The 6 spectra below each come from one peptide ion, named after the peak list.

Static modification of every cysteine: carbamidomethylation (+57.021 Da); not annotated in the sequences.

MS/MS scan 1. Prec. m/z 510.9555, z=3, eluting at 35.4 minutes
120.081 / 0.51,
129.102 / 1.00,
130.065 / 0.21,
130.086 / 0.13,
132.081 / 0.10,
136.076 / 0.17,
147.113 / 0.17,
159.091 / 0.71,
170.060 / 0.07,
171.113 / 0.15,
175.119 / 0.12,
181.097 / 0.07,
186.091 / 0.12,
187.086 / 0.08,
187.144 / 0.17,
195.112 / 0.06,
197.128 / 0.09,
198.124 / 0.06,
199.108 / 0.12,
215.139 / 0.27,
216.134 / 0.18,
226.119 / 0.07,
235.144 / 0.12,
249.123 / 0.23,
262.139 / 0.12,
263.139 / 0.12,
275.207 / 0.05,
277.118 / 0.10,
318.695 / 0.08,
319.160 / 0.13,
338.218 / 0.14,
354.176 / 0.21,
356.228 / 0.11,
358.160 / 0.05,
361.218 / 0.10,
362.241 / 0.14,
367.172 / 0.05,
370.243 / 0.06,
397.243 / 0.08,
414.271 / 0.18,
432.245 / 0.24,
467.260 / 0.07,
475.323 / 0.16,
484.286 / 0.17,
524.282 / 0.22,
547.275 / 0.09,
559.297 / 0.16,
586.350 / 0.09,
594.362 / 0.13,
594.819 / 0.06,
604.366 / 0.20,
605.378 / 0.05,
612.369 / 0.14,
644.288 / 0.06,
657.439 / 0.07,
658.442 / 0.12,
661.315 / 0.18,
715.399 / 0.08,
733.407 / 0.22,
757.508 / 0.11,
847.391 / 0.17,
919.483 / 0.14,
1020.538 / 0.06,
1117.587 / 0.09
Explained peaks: y_1 at 147.113, y_2 at 275.207, y_3 at 362.241, y_4 at 475.323, y_5 at 604.366, y_6 at 733.407, y_7 at 919.483, y_8 at 1020.538, y_9 at 1117.587, y_9++ at 559.297, y_10++ at 594.819, b_4 at 414.271, b_6 at 612.369, y_1-H2O at 129.102, y_1-NH3 at 130.086, y_5-H2O at 586.350, y_6-H2O at 715.399, b_4-NH3 at 397.243, b_6-H2O at 594.362, imm W at 159.091
Sequence: KTLAPTWEELSKK [0.99]
Chemical formula: C70H115N17O21; Error: -0.4 ppm; Protein match: Thioredoxin domain-containing protein 5 (TXNDC5, Q8NBS9); Protein positions: 354-366; Organism: Homo sapiens; Residues the ladder does not order: K1-L3

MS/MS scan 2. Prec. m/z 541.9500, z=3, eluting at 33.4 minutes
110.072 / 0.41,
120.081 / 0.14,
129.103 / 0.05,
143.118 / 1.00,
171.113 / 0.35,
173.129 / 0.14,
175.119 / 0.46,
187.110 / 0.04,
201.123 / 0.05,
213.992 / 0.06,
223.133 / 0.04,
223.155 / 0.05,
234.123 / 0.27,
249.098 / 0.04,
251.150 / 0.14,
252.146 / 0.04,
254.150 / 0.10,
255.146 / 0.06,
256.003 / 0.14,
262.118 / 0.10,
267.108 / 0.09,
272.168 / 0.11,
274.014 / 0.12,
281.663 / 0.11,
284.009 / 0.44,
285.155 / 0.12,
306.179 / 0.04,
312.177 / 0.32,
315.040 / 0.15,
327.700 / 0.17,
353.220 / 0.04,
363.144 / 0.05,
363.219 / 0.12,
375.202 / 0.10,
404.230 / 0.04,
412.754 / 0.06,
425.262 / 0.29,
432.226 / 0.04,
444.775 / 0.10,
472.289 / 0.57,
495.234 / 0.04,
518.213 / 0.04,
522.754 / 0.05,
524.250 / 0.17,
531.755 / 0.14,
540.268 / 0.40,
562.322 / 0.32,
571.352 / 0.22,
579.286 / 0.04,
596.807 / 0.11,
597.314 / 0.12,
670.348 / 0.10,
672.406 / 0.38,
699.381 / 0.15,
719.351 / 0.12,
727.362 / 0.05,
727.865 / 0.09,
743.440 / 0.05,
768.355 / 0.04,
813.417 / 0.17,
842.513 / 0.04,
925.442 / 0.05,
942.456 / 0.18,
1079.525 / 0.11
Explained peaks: y_1 at 175.119, y_2 at 312.177, y_3 at 425.262, y_4 at 562.322, y_4++ at 281.663, y_5 at 699.381, y_6 at 813.417, y_7 at 942.456, y_8 at 1079.525, y_8++ at 540.268, y_9++ at 596.807, y_10++ at 670.348, y_11++ at 727.362, b_2 at 171.113, b_3 at 285.155, b_4 at 432.226, b_8 at 925.442, b_9++ at 531.755, b_9-H2O++ at 522.754, a_2 at 143.118, a_4 at 404.230, internal LH-CO at 223.155, internal NF-CO at 234.123, internal HE-H2O at 249.098, internal LH at 251.150, internal NF at 262.118, internal HE at 267.108, internal INF at 375.202, internal HENH at 518.213, imm H at 110.072, imm F at 120.081, y_9++ iso1 at 597.314
Sequence: GINFLHENHHIHR [0.90]
Chemical formula: C72H106N26O18; Error: +6.4 ppm; Protein match: Interleukin-1 receptor-associated kinase 4 (IRAK4, Q9NWZ3); Protein positions: 298-310; Organism: Homo sapiens; Residues the ladder does not order: G1-I2

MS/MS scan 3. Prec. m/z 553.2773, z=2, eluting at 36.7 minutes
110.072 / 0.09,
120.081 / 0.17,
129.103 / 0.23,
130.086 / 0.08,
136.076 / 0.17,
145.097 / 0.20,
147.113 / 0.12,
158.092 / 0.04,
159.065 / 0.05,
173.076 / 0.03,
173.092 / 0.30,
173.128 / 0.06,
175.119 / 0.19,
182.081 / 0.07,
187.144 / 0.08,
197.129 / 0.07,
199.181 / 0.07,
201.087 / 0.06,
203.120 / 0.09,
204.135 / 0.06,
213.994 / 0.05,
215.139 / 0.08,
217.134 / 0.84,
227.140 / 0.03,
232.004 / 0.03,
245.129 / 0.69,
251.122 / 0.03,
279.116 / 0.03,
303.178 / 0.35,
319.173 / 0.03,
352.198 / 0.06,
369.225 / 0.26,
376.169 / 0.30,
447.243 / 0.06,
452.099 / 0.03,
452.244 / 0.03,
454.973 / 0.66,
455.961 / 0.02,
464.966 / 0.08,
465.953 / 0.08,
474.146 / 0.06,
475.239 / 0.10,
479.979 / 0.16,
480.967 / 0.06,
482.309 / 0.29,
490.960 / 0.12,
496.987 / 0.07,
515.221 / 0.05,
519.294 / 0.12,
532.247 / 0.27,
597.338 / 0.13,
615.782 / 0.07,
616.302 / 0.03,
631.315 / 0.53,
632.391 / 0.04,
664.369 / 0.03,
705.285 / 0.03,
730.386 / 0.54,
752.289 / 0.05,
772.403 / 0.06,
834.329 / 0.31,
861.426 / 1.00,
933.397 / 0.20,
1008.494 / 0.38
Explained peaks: y_1 at 175.119, y_3 at 303.178, y_5 at 532.247, y_6 at 631.315, y_7 at 730.386, y_8 at 861.426, y_9 at 1008.494, b_2 at 245.129, b_3 at 376.169, b_4 at 475.239, y_1-NH3 at 158.092, y_5-NH3 at 515.221, a_2 at 217.134, a_4 at 447.243, internal FM-CO at 251.122, internal FM at 279.116, imm F at 120.081
Sequence: PFMVVNDAGR [0.99]
Chemical formula: C48H76N14O14S; Error: +1.3 ppm; Protein match: Heat shock cognate 71 kDa protein (HSPA8, P11142); Protein positions: 91-100; Organism: Homo sapiens; Residues the ladder does not order: N6-D7, A8-G9

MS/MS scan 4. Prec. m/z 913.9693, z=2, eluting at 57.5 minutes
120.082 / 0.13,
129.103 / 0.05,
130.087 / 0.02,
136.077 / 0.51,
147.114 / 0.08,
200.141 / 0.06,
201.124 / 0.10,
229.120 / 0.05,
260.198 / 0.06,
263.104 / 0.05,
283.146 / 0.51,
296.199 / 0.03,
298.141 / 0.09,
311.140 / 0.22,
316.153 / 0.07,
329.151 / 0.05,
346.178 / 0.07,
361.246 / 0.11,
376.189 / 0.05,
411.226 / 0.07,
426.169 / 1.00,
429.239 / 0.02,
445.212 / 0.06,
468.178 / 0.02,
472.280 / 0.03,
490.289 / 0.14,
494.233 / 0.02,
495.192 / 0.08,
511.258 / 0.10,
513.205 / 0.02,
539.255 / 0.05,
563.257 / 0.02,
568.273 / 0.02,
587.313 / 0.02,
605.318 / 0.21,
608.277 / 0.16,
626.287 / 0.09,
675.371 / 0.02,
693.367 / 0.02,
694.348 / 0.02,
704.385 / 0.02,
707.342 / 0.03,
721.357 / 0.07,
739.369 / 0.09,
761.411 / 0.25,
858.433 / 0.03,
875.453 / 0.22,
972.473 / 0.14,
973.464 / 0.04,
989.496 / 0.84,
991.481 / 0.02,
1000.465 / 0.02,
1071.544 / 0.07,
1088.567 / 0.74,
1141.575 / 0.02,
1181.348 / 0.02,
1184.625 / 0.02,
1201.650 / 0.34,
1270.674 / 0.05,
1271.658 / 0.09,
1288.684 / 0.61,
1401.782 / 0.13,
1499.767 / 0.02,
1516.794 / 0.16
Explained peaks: y_1 at 147.114, y_2 at 260.198, y_3 at 361.246, y_4 at 490.289, y_5 at 605.318, y_6 at 704.385, y_7 at 761.411, y_8 at 875.453, y_9 at 989.496, y_10 at 1088.567, y_11 at 1201.650, y_12 at 1288.684, y_14 at 1516.794, b_2 at 311.140, b_3 at 426.169, b_4 at 539.255, b_5 at 626.287, b_6 at 739.369, y_1-H2O at 129.103, y_1-NH3 at 130.087, y_4-H2O at 472.280, y_5-H2O at 587.313, y_8-NH3 at 858.433, y_9-NH3 at 972.473, y_10-NH3 at 1071.544, y_11-NH3 at 1184.625, y_12-H2O at 1270.674, y_12-NH3 at 1271.658, y_14-NH3 at 1499.767, b_5-H2O at 608.277, b_6-H2O at 721.357, a_2 at 283.146, a_4 at 511.258, internal LS at 201.124, internal DL at 229.120, internal FD at 263.104, internal DLS-H2O at 298.141, internal DLS at 316.153, internal FDL at 376.189, internal DLSL at 429.239, imm F at 120.082, imm Y at 136.077
Sequence: YFDLSLVNNGVDETLK [0.99]
Chemical formula: C82H127N19O28; Error: +7.8 ppm; Protein match: 55 kDa erythrocyte membrane protein (MPP1, Q00013); Protein positions: 429-444; Organism: Homo sapiens; Residues the ladder does not order: Y1-F2

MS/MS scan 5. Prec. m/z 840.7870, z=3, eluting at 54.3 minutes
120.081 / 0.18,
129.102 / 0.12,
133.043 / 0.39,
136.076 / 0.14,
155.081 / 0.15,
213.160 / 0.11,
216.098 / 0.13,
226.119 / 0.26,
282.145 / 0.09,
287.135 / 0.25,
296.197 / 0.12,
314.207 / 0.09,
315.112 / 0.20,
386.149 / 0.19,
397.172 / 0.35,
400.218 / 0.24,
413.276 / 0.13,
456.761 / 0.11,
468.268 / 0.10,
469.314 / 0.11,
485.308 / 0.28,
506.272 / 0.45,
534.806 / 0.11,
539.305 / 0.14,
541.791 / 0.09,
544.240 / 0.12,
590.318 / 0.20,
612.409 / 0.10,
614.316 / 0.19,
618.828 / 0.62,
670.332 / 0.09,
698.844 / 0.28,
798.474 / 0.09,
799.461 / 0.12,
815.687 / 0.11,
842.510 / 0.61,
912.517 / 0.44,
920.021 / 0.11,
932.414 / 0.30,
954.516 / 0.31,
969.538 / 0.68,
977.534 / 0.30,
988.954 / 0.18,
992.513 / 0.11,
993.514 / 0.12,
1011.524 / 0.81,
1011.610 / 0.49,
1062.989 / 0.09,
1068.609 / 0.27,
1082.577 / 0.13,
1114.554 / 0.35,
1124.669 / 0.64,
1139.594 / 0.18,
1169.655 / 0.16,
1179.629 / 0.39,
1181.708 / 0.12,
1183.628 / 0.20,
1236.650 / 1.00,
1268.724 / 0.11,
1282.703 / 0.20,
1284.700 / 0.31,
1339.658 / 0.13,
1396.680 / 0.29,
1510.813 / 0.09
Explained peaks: y_4 at 468.268, y_5 at 539.305, y_7 at 799.461, y_9++ at 506.272, y_10 at 1082.577, y_10++ at 541.791, y_11 at 1139.594, y_12 at 1236.650, y_12++ at 618.828, y_13 at 1396.680, y_13++ at 698.844, b_6 at 612.409, b_8 at 798.474, b_9 at 912.517, b_9++ at 456.761, b_11 at 1124.669, b_12 at 1284.700, internal PGA at 226.119, internal CPG at 315.112, internal CPGA at 386.149, imm F at 120.081, imm C(cam) at 133.043
Sequence: KGTVLLADNVICPGAPDFLAHVRG [0.90]
Chemical formula: C112H182N32O32S; Error: +2.9 ppm; Protein match: Catechol O-methyltransferase (COMT, P21964); Protein positions: 212-235; Organism: Homo sapiens; Residues the ladder does not order: K1-L6, A7-D8, V10-I11, P16-D17, F18-L19, H21-G24
Apparently also in the isolation window: VTLVVGASQDIIPQLK/2 at m/z 841.00, with b_3 at 314.207, b_4 at 413.276, y_4 at 485.308, y_11 at 1169.655, y_12 at 1268.724

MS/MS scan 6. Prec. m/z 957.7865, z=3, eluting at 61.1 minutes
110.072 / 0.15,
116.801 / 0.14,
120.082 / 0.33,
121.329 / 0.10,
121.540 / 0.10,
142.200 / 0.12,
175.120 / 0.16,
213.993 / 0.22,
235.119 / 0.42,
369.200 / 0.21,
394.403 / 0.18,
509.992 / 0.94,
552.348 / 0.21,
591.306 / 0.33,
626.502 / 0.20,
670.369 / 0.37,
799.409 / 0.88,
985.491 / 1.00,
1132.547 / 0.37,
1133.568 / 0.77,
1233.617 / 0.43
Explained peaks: y_1 at 175.120, y_3 at 369.200, y_6 at 670.369, y_7 at 799.409, y_8 at 985.491, y_9 at 1132.547, y_10 at 1233.617, internal PH at 235.119, internal PHAWV at 591.306, imm H at 110.072, imm F at 120.082
Sequence: [+42.0106]-VPHAWVMTCGTDGAITFWESLTGHR [0.90]
Chemical formula: C128H187N35O37S2; Error: +3.8 ppm; Protein match: Centrosomal protein of 76 kDa (CEP76, Q8TAP6); Protein positions: 406-430; Organism: Homo sapiens; Residues the ladder does not order: V1-I15, S20-T22, G23-H24

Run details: The sample was taken from Homo sapiens. Ion dissociation was performed by HCD.